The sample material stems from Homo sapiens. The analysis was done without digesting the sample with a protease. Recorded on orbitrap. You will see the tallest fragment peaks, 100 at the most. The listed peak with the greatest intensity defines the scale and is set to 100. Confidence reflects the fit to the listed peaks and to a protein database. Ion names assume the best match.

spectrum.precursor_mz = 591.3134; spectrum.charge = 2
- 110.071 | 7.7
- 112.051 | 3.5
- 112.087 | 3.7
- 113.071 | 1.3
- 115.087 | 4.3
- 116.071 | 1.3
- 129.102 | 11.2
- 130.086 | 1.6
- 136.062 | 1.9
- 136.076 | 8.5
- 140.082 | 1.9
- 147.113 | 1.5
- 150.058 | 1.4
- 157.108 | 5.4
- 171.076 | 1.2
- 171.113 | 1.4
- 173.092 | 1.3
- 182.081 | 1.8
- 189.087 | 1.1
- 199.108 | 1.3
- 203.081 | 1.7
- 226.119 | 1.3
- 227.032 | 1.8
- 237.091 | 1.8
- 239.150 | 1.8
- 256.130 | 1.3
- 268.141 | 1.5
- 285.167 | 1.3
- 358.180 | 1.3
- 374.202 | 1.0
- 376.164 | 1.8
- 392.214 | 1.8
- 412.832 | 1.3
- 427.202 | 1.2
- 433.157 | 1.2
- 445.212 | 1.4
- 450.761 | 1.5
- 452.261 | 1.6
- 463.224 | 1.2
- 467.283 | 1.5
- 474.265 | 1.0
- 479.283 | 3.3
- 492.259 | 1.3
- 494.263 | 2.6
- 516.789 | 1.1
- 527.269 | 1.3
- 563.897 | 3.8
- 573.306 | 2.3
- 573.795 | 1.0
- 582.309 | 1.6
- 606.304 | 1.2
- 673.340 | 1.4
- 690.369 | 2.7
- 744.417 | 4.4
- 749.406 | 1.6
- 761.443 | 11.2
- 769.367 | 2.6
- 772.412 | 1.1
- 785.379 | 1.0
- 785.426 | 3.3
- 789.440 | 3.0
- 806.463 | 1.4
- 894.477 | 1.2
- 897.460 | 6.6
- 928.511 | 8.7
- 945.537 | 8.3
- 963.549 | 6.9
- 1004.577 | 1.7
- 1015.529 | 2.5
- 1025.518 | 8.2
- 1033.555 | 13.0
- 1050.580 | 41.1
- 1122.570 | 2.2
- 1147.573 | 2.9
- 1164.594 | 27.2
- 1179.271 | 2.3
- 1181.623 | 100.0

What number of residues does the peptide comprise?
9 residues long.

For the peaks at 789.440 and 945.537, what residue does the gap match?
Subtraction gives 156.097, which matches the residue mass of arginine (R) (156.101).

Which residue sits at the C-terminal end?
Methionine, written M.

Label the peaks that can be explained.
150.058 y1, 237.091 y2, 492.259 y4, 606.304 y5, 769.367 y6, 897.460 y7, 1025.518 y8, 285.167 b2, 690.369 b5, 789.440 b6, 945.537 b7, 516.789 b8++, 376.164 y3-NH3, 268.141 b2-NH3, 673.340 b5-NH3, 772.412 b6-NH3, 928.511 b7-NH3, 761.443 a6, 582.309 precursor-H2O++, 1181.623 precursor, 112.087 R-NH3 immonium, 136.076 Y immonium

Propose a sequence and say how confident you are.
1) RQKYNVRSM: very strong

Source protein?
Ribosomal protein uL24-like (RPL26L1, Q9UNX3), residues 39 to 47 (other genes whose proteins hold it: 1).